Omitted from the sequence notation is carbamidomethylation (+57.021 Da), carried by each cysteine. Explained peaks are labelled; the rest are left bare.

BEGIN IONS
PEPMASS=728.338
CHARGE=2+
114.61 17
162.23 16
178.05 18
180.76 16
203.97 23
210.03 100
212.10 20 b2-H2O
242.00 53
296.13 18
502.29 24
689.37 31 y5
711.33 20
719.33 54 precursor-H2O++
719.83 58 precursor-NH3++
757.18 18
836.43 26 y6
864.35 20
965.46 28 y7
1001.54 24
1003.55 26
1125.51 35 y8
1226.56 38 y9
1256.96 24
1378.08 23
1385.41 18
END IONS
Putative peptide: QTTCEFHTIYR (99%)
PTMs: only the fixed ones
Molecular formula: C63H94N18O20S
Calculated monoisotopic mass: 1454.6612 Da
Share of listed intensity explained: 39%

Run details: The study covers Leishmania tarentolae and Trypanosoma cruzi cruzi. Measured on Q Exactive.